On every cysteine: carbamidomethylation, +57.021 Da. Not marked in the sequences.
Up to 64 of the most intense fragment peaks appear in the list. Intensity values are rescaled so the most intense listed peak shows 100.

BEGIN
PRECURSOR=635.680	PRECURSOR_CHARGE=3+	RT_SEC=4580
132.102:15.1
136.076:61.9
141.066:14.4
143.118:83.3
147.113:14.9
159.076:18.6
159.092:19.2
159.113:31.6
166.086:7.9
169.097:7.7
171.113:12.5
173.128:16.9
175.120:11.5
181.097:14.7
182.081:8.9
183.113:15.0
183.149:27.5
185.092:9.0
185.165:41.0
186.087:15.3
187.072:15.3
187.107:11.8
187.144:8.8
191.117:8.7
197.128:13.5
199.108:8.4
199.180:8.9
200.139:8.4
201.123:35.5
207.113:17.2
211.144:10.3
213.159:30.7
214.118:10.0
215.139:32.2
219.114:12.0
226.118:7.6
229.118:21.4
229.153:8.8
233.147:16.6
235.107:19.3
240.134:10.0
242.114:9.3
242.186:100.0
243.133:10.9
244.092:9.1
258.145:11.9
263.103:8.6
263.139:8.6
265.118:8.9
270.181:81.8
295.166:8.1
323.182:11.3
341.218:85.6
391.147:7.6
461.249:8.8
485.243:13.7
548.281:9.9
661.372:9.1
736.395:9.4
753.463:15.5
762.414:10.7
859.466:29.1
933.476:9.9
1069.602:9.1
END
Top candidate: IDADVHGKPIPTISWQK [99%]
Modifications: none | Matched intensity: 15% | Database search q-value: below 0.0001 | Protein: Titin isoform X1 (ttn.1, A0AC58GHJ4) | Position in protein: 16888-16904 | Protein's organism: Danio rerio
Fragment ions: y1 (147.113), imm. W (159.092), a2 (201.123), b2 (229.118), y2-17 (258.145), y3 (461.249), y4 (548.281), y5 (661.372), y6 (762.414), y7 (859.466), b9 (933.476), y9 (1069.602)

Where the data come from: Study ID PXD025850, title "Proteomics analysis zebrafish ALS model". Sample species: Danio rerio. The sample: material: whole larvae; time: 6 days post fertilization. Digestion enzyme: trypsin. Instrument used: Q Exactive.